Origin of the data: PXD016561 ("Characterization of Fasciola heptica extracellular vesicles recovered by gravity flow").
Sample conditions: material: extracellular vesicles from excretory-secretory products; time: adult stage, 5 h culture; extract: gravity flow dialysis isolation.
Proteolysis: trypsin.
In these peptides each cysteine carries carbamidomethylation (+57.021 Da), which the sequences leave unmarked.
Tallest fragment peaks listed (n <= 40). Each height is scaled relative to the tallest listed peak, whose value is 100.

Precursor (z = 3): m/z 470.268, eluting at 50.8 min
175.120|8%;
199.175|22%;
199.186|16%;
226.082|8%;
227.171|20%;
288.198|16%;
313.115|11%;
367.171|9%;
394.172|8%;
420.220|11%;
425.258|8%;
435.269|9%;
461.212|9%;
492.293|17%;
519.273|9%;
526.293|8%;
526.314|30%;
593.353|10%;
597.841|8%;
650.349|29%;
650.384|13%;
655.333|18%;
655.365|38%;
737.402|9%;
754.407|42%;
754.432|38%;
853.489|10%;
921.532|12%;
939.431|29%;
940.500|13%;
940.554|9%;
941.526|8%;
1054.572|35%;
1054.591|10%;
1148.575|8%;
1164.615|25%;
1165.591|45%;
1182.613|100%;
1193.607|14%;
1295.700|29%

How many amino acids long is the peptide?
Residue count: 12.

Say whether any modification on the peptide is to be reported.
Negative.

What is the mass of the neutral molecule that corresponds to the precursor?
The m/z less the proton mass (1.00728), all multiplied by 3, is 1407.782 Da.

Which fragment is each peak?
* 175.120 = y1 +R
* 288.198 = y2 +I
* 425.258 = y3 +H
* 526.314 = y4 +T
* 754.407 = y6 +VE
* 853.489 = y7 +V
* 940.500 = y8 +S
* 1054.572 = y9 +N
* 1182.613 = y10 +Q
* 1295.700 = y11 +L
* 227.171 = b2 +LL
* 655.365 = b6
* 754.432 = b7 +V
* 737.402 = y6-NH3
* 519.273 = y9-NH3++
* 1164.615 = y10-H2O
* 1165.591 = y10-NH3
* 199.175 = a2

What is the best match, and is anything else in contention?
LLQNSVVETHIR 99%

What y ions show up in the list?
y1, y2, y3, y4, y6, y7, y8, y9, y10 and y11.

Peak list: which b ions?
b2, b6 and b7.

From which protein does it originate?
FHAP protein (FHAP, Q24939), residues 44 to 55 (other genes whose proteins hold it: 1).

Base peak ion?
The ion y10 gives the peak at m/z 1182.613; it corresponds to the last 10 residues (QNSVVETHIR), charge 1+.